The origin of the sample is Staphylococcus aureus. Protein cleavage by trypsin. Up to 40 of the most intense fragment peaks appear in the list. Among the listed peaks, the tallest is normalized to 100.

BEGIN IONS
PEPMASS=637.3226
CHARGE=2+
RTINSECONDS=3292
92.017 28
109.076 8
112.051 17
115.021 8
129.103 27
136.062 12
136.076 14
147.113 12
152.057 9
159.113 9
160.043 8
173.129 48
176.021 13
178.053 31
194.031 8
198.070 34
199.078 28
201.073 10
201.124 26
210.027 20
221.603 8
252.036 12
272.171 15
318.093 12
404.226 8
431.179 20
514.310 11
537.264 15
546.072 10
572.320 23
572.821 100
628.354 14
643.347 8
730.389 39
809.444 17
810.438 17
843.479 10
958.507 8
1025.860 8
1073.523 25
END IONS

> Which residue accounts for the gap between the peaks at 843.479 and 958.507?
Observed difference: 115.028. Matching residue: aspartate (D). Residue mass: 115.027.

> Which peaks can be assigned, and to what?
{"272.17": "y2 +PR", "514.31": "y4 +NK", "643.35": "y5 +E", "730.39": "y6 +S", "843.48": "y7 +I", "958.51": "y8 +D", "1073.52": "y9 +D", "537.26": "y9^2+", "201.12": "b2 +SL", "431.18": "b4 +DD", "173.13": "a2"}

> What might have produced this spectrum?
1. SLDDISENKPR (0.99)

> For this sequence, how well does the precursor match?
The calculated m/z equals 637.3228; accordingly, the error equals -0.3 ppm.

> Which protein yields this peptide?
NYN domain-containing protein (E1948_00090, A0AAE2ZTY0), residues 141 to 151; it is shared, with other genes numbering 5.

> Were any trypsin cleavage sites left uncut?
Missed cleavages: none.